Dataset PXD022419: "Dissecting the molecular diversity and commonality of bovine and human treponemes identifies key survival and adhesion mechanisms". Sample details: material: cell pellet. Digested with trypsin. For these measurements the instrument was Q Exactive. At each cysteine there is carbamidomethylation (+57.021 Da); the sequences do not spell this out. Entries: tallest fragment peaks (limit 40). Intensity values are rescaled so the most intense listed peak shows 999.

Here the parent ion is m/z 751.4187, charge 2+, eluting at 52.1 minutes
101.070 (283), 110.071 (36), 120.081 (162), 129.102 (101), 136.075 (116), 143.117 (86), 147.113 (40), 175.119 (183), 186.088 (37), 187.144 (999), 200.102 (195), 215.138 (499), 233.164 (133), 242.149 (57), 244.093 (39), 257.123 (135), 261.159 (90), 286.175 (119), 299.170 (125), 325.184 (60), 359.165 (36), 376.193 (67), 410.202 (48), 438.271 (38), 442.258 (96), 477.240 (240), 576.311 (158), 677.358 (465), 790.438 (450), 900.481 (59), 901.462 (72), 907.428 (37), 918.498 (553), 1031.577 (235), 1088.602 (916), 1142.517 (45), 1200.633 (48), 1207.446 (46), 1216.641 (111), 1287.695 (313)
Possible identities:
1) TLAQGLQLTVTSNR (prob. 0.99)
Calculated mass: 1500.8260 Da
Share of listed intensity explained: 82%
Bonds covered: 11 of 13
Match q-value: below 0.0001
Precursor neutral mass: 1500.823 Da
Order not shown by the fragments: T1-L2, S12-N13
Explained peaks: y1 175.12, y3 376.19, y4 477.24, y5 576.31, y6 677.36, y7 790.44, y8 918.50, y9 1031.58, y10 1088.60, y12 1287.70, b2 215.14, b3 286.18, y3-NH3 359.17, y8-H2O 900.48, y8-NH3 901.46, a2 187.14, internal QG 186.09, internal AQ 200.10, internal LQ 242.15, internal AQG 257.12, internal QGL 299.17, immonium Q 101.07